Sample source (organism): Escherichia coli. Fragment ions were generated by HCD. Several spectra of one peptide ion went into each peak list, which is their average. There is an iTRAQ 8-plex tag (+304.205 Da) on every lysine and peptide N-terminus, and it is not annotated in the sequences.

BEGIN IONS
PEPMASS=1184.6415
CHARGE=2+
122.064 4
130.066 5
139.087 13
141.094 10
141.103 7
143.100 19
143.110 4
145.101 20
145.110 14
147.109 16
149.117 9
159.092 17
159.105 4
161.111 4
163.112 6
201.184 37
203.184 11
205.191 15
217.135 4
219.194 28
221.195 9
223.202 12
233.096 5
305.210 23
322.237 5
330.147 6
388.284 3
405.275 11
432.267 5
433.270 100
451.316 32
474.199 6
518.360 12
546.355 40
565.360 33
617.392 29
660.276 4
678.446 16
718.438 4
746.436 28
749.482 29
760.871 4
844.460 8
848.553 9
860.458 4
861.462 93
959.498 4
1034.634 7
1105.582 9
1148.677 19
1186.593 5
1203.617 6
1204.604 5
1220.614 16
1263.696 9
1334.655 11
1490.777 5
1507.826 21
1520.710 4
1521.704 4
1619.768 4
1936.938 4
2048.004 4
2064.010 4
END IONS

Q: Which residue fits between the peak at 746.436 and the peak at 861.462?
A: Measured gap 115.026 versus residue mass 115.027: a match to aspartate (D).

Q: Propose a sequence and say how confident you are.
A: QLAEDPFN(deam)NWVALNK
Reliability: firm

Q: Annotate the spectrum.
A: {"451.316": "y1", "565.360": "y2", "678.446": "y3", "749.482": "y4", "848.553": "y5", "1034.634": "y6", "1148.677": "y7", "1263.696": "y8", "1507.826": "y10", "433.270": "b1", "546.355": "b2", "617.392": "b3", "746.436": "b4", "861.462": "b5", "1105.582": "b7", "1220.614": "b8", "1334.655": "b9", "1520.710": "b10", "1490.777": "y10-NH3", "959.498": "y14-H2O++", "405.275": "a1", "518.360": "a2", "718.438": "a4", "474.199": "PFN(deam)N internal", "660.276": "PFN(deam)NW internal", "159.092": "immonium W", "305.210": "tag ion", "1521.704": "b10 isotope"}

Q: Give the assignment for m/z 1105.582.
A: The m/z 1105.582 peak is b7, meaning the first 7 residues (QLAEDPF), charge 1+.